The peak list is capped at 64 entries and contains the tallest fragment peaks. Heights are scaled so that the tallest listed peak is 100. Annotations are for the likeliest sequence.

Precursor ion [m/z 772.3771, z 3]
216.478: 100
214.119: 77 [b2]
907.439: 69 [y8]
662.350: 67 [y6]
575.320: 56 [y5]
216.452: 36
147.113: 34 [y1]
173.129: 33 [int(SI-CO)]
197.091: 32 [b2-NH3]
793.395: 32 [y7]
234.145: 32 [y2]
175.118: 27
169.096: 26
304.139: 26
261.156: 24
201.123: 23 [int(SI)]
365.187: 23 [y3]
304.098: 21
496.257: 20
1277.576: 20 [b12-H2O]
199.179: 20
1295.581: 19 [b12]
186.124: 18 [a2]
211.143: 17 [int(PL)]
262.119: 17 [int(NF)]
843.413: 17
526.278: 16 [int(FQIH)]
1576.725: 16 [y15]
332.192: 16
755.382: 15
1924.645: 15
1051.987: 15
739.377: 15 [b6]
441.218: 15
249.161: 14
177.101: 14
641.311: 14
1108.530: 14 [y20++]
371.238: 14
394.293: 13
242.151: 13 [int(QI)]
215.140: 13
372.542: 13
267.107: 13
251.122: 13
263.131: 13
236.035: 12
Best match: VNFQIHPEGGESINMSPLMSK, very strong, 99%
Modified residues: none
Matched intensity: 54%
Cleavages seen: 11 of 20
Neutral mass: 2314.109 Da
Stretches of unproven order: F3-H6, P7-S12, P17-L18

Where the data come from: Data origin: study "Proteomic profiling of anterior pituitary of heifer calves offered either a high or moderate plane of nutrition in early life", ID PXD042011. The sample is from Bos taurus. Experimental condition: material: anterior pituitary; time: 21 weeks of age. Digestion: trypsin. Spectra were acquired by HCD fragmentation; the instrument was Q Exactive HF.